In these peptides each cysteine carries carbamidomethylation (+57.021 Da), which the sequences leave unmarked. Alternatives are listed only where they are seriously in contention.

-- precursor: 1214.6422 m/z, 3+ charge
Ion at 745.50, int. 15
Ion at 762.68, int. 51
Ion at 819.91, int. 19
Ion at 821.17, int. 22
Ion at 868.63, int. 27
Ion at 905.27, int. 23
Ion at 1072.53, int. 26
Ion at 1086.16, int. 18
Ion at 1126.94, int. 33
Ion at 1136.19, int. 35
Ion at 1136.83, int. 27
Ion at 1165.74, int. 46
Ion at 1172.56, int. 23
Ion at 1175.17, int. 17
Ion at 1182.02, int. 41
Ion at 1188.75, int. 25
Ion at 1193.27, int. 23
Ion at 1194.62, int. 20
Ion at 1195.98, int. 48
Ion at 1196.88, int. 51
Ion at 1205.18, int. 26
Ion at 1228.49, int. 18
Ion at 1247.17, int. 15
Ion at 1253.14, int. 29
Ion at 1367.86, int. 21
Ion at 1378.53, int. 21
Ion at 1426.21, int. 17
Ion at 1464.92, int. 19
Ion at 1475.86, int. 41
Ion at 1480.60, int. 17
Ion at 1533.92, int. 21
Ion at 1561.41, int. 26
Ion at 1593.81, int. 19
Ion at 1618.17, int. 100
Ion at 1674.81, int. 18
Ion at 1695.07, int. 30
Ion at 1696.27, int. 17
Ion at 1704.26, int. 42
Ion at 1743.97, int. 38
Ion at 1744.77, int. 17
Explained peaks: 868.63 [y8]; 1367.86 [y13]; 762.68 [y14^2 +R]; 819.91 [y15^2 +D]; 1126.94 [y21^2]; 1426.21 [y28^2]; 1136.19 [y34^3]; 1480.60 [b30^2]; 1253.14 [y24-18^2]; 1674.81 [b18 or y33^2]; 1743.97 [y35-18^2 or b19-18]
Sequence: HVGDLGNVAAGKDGVANVSIEDRVISLSGEHSIIGR, 60%

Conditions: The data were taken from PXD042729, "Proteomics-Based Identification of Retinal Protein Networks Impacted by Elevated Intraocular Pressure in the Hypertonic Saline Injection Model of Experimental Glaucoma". Material from Rattus norvegicus was analysed. Experimental condition: strain: Brown Norway; material: retina. Protease: trypsin. The mass spectrometer used for acquisition was LTQ Orbitrap Velos. Fragment tolerance: 0.5 m/z.